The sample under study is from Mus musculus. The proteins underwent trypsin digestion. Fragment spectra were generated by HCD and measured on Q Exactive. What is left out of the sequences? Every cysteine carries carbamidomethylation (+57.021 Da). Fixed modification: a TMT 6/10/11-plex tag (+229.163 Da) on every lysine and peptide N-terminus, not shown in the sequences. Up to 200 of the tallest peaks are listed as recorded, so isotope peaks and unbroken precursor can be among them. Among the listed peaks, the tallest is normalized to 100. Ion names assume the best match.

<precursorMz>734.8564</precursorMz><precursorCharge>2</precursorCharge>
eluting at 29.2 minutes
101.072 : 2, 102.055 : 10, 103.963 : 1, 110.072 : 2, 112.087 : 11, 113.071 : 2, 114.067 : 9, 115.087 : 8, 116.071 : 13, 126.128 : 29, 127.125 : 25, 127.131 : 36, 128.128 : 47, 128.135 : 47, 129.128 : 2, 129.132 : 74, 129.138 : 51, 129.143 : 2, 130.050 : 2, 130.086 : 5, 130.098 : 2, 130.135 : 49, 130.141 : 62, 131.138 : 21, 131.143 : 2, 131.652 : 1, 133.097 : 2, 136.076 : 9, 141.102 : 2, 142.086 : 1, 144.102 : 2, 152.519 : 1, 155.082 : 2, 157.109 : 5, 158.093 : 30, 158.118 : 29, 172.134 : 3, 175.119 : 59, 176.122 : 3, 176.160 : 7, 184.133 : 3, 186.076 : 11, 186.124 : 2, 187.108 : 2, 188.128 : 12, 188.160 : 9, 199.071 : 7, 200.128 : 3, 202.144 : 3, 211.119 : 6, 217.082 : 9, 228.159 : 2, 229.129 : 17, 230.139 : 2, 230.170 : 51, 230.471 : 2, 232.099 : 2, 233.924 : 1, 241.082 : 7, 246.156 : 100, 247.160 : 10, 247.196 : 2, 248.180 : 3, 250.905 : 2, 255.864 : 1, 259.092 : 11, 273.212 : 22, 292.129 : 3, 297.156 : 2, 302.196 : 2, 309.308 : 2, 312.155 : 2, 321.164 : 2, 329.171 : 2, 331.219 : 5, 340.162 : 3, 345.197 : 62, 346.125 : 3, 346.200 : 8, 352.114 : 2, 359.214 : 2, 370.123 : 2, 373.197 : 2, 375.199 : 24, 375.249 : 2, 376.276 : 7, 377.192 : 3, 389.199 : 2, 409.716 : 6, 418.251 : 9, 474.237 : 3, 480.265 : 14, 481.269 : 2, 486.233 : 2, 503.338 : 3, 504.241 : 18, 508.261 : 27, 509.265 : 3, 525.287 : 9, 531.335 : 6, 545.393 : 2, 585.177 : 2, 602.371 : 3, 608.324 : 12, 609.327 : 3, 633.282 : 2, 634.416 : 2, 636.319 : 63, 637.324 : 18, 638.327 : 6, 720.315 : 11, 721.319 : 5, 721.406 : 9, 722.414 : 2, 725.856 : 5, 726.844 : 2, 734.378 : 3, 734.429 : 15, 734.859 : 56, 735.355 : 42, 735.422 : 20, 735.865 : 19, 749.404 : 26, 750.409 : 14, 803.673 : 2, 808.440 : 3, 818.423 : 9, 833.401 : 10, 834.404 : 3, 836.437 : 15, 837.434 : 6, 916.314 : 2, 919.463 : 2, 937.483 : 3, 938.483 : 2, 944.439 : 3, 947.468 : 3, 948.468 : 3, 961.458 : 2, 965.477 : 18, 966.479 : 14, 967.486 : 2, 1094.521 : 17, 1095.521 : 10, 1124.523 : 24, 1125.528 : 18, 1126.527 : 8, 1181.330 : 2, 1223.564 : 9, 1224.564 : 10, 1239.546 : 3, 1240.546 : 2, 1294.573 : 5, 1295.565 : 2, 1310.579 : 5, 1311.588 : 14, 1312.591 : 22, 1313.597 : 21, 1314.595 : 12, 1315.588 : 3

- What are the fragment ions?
  101.072,Q immonium
102.055,E immonium
112.087,R-NH3 immonium
126.128,reporter ion
127.125,reporter ion
127.131,reporter ion
128.128,reporter ion
128.135,reporter ion
129.128,reporter ion
129.132,reporter ion
129.138,reporter ion
129.143,reporter ion
130.135,reporter ion
130.141,reporter ion
131.138,reporter ion
131.143,reporter ion
136.076,Y immonium
157.109,y1-H2O
158.093,y1-NH3
175.119,y1
176.122,y1 isotope
199.071,internal-SE-H2O
217.082,internal-SE
229.129,y2-NH3
230.170,intact tag
241.082,internal-EE-H2O
246.156,y2
247.160,y2 isotope
259.092,internal-EE
292.129,internal-YQ
345.197,b1
346.125,internal-SEE
346.200,b1 isotope
375.199,y3
480.265,a2
481.269,a2 isotope
486.233,y4-H2O
504.241,y4
508.261,b2
509.265,b2 isotope
608.324,a3
609.327,a3 isotope
633.282,y5
636.319,b3
637.324,b3 isotope
638.327,b3 2nd isotope
720.315,y6
721.319,y6 isotope
721.406,a4
722.414,a4 isotope
725.856,precursor-H2O 2+
734.859,precursor 2+
735.355,precursor 2+ isotope
749.404,b4
750.409,b4 isotope
808.440,a5
818.423,b5-H2O
833.401,y7
834.404,y7 isotope
836.437,b5
837.434,b5 isotope
937.483,a6
938.483,a6 isotope
944.439,y8-NH3
947.468,b6-H2O
948.468,b6-H2O isotope
961.458,y8
965.477,b6
966.479,b6 isotope
967.486,b6 2nd isotope
1094.521,b7
1095.521,b7 isotope
1124.523,y9
1125.528,y9 isotope
1126.527,y9 2nd isotope
1223.564,b8
1224.564,b8 isotope

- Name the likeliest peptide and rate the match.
  1. DYQLSEEEAR | 90%

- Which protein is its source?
  Splicing factor, suppressor of white-apricot homolog (Sfswap, Q3USH5), residues 96 to 105.